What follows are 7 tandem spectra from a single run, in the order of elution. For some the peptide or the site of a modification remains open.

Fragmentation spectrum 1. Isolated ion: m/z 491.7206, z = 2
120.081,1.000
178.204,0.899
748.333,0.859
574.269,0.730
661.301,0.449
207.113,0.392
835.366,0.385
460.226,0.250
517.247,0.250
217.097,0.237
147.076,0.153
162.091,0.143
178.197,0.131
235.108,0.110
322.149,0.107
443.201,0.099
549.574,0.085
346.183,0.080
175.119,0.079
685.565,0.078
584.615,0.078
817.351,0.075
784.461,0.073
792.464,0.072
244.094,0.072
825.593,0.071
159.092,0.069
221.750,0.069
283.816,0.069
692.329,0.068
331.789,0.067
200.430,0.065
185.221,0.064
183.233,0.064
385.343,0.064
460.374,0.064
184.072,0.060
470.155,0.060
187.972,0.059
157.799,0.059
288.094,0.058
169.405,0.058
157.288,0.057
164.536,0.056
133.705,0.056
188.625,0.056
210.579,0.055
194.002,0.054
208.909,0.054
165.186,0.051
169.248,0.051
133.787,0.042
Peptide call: unidentified

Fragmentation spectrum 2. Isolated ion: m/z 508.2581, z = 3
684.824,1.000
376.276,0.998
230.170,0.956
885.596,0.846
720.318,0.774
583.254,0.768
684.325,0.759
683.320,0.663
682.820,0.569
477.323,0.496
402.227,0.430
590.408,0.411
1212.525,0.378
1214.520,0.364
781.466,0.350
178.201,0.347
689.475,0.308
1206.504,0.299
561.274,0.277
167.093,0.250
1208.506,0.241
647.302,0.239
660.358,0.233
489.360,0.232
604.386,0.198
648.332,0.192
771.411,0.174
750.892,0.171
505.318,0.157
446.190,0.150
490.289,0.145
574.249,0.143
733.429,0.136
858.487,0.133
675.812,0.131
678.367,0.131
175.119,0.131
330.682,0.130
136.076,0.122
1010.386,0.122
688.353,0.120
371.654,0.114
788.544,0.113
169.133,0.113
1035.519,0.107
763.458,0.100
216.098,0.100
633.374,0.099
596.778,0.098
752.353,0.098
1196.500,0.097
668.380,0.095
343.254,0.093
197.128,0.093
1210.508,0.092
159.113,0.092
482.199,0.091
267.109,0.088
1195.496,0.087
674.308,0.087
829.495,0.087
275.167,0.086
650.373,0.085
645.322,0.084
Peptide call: (tmt)-LM(ox)M(ox)DPLSGQNR
Confidence: speculative, 30%
Explained peaks:
684.824,1.000 ?
376.276,0.998 ?
230.170,0.956 tag ion
885.596,0.846 ?
720.318,0.774 ?
583.254,0.768 ?
684.325,0.759 ?
683.320,0.663 ?
682.820,0.569 ?
477.323,0.496 ?
402.227,0.430 ?
590.408,0.411 ?
1212.525,0.378 ?
1214.520,0.364 ?
781.466,0.350 ?
178.201,0.347 ?
689.475,0.308 ?
1206.504,0.299 ?
561.274,0.277 y5
167.093,0.250 ?
1208.506,0.241 ?
647.302,0.239 ?
660.358,0.233 ?
489.360,0.232 ?
604.386,0.198 ?
648.332,0.192 ?
771.411,0.174 y7
750.892,0.171 ?
505.318,0.157 ?
446.190,0.150 ?
490.289,0.145 b2
574.249,0.143 ?
733.429,0.136 ?
858.487,0.133 ?
675.812,0.131 ?
678.367,0.131 ?
175.119,0.131 y1
330.682,0.130 ?
136.076,0.122 ?
1010.386,0.122 ?
688.353,0.120 b4-CH4SO
371.654,0.114 ?
788.544,0.113 ?
169.133,0.113 ?
1035.519,0.107 ?
763.458,0.100 ?
216.098,0.100 ?
633.374,0.099 ?
596.778,0.098 ?
752.353,0.098 b4
1196.500,0.097 ?
668.380,0.095 ?
343.254,0.093 b1
197.128,0.093 ?
1210.508,0.092 ?
159.113,0.092 ?
482.199,0.091 ?
267.109,0.088 ?
1195.496,0.087 ?
674.308,0.087 ?
829.495,0.087 ?
275.167,0.086 ?
650.373,0.085 ?
645.322,0.084 ?

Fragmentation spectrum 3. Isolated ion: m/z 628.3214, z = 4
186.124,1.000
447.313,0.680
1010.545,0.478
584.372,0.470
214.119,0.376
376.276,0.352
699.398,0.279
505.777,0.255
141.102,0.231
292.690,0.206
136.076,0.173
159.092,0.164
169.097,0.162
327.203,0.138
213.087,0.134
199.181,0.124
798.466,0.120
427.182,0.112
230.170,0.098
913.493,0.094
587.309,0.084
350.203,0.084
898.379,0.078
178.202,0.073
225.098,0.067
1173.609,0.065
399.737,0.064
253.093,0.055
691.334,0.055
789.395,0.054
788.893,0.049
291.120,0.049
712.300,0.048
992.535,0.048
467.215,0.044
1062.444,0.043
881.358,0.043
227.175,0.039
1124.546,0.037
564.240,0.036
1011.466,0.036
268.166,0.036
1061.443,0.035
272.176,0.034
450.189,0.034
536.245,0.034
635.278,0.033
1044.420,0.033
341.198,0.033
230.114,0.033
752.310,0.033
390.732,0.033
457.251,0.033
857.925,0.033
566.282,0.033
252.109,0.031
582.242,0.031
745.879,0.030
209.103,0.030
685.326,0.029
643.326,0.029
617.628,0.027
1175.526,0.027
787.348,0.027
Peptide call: no reliable match

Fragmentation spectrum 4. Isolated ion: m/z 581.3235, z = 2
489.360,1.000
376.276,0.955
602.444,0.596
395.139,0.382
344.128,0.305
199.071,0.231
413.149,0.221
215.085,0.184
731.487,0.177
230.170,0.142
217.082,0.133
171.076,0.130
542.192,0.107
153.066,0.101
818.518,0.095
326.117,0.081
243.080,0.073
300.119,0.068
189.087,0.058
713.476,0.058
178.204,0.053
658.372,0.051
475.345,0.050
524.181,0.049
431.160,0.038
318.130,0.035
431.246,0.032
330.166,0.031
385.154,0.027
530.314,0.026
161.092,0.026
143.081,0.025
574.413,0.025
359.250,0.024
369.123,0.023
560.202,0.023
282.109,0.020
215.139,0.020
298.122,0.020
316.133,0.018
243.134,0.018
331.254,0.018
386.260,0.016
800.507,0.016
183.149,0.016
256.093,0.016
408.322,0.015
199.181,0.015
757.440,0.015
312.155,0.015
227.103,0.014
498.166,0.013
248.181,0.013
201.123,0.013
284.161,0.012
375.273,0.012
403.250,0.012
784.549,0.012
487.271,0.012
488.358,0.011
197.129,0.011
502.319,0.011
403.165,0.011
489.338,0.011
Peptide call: (ac)-M(ox)PGTDLLK(tmt)
Confidence: speculative, 25%
Explained peaks:
489.360,1.000 y2
376.276,0.955 y1
602.444,0.596 y3
395.139,0.382 ?
344.128,0.305 b3
199.071,0.231 internal-TD-H2O
413.149,0.221 ?
215.085,0.184 ?
731.487,0.177 ?
230.170,0.142 tag ion
217.082,0.133 internal-TD
171.076,0.130 ?
542.192,0.107 b5-H2O
153.066,0.101 ?
818.518,0.095 y5
326.117,0.081 b3-H2O
243.080,0.073 ?
300.119,0.068 ?
189.087,0.058 internal-TD-CO
713.476,0.058 ?
178.204,0.053 ?
658.372,0.051 ?
475.345,0.050 ?
524.181,0.049 ?
431.160,0.038 ?
318.130,0.035 ?
431.246,0.032 ?
330.166,0.031 internal-TDL
385.154,0.027 ?
530.314,0.026 ?
161.092,0.026 ?
143.081,0.025 ?
574.413,0.025 ?
359.250,0.024 y1-NH3
369.123,0.023 ?
560.202,0.023 b5
282.109,0.020 ?
215.139,0.020 ?
298.122,0.020 ?
316.133,0.018 a3
243.134,0.018 ?
331.254,0.018 ?
386.260,0.016 ?
800.507,0.016 y5-H2O
183.149,0.016 ?
256.093,0.016 ?
408.322,0.015 ?
199.181,0.015 ?
757.440,0.015 ?
312.155,0.015 internal-TDL-H2O
227.103,0.014 ?
498.166,0.013 ?
248.181,0.013 ?
201.123,0.013 ?
284.161,0.012 ?
375.273,0.012 ?
403.250,0.012 ?
784.549,0.012 ?
487.271,0.012 ?
488.358,0.011 ?
197.129,0.011 ?
502.319,0.011 ?
403.165,0.011 ?
489.338,0.011 ?

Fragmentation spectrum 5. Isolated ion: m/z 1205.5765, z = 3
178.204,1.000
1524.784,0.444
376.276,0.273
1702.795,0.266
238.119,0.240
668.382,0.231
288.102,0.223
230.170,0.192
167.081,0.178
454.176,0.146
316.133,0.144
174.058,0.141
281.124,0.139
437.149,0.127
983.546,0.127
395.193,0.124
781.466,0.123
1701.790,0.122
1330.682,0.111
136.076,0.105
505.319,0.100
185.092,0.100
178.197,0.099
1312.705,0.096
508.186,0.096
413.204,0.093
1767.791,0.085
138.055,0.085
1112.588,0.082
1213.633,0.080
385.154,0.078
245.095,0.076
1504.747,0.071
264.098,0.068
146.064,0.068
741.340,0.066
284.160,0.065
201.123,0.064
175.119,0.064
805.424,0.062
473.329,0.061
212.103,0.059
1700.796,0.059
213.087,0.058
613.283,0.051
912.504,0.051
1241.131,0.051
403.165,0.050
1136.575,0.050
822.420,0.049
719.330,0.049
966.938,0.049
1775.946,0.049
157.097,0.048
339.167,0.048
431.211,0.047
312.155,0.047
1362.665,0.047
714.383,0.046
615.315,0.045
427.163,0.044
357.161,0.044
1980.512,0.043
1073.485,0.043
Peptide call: not identified

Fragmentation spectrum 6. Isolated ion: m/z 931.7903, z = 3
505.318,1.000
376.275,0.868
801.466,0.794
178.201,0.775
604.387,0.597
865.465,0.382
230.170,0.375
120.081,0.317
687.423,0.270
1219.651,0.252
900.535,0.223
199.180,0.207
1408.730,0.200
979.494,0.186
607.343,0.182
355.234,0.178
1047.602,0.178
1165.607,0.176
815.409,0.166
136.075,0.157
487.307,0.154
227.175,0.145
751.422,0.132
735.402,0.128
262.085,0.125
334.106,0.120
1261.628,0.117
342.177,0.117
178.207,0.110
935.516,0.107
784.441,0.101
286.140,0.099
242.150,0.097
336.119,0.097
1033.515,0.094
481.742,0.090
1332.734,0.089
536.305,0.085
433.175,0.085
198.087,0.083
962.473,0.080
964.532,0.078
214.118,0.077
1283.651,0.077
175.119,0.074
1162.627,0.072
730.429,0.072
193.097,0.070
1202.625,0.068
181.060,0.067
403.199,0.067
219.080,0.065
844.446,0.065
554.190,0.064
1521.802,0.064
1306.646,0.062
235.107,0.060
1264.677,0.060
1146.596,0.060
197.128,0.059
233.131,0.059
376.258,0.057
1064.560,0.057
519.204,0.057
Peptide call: unidentified

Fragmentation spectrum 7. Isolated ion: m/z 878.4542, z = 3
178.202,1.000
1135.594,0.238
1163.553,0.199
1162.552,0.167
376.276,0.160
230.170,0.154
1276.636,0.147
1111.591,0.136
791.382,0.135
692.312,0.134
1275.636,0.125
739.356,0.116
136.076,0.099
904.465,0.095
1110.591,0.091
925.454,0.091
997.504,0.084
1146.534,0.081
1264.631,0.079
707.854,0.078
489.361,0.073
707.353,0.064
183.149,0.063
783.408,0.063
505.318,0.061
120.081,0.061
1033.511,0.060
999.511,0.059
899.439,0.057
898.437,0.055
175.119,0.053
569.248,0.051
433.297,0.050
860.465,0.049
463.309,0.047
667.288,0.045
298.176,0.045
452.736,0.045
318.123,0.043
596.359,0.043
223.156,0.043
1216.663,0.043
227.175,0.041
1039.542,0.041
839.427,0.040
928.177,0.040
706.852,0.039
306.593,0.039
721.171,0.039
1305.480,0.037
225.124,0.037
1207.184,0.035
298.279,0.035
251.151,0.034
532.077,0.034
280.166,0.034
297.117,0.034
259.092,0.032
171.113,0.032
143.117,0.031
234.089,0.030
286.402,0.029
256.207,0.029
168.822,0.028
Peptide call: no confident match
Part of the spectrum fits: (tmt)-ESMDVLEELHILVDYDEK(tmt) (3+), giving 376.276 = y1, 505.318 = y2, 692.312 = b4, 783.408 = y4, 791.382 = b5, 898.437 = y5, 904.465 = b6, 997.504 = y6, 1033.511 = b7, 1110.591 = y7, 1162.552 = b8, 1275.636 = b9

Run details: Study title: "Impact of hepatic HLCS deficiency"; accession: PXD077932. Taxon: Mus musculus. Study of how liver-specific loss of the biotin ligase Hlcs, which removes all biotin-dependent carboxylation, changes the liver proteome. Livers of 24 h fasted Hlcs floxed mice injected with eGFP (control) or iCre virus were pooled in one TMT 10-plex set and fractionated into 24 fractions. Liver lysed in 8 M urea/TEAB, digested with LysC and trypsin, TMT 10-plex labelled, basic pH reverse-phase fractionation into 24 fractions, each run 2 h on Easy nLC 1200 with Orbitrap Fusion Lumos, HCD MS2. Recorded for this sample: run type: fraction series; material: liver; genotype: Hlcs floxed; time: 24 h fasted; tmt mix: eGFP-injected control and iCre-injected Hlcs liver knockout; fraction: 15. Protein digestion was performed with trypsin. Acquisition details: instrument Orbitrap Fusion Lumos, fragmentation HCD.